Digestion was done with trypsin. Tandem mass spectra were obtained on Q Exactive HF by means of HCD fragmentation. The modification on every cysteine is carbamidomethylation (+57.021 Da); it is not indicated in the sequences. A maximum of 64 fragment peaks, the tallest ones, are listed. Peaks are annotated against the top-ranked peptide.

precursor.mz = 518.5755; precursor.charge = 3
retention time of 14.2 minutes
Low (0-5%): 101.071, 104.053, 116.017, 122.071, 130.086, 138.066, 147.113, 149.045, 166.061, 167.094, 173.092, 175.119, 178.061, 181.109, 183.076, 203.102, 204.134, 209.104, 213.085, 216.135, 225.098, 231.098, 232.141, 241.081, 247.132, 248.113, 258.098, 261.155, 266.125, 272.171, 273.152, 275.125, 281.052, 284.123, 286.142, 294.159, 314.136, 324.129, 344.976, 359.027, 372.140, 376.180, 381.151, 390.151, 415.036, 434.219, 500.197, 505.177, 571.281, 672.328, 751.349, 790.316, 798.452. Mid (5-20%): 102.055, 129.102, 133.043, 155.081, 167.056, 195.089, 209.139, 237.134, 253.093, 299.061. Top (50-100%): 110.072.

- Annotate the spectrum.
  101.07 immonium Q, 102.06 immonium E, 104.05 immonium M, 110.07 immonium H, 175.12 y1, 247.13 b4++, 286.14 y4++, 376.18 b6++, 434.22 y3, 571.28 y4, 672.33 y5, 751.35 b6

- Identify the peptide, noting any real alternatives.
  RHAQEEMTHMQR (confident, 99%)

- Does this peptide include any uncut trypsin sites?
  Yes, 1; the enzyme did not cut after R1.

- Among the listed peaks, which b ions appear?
  b4 and b6.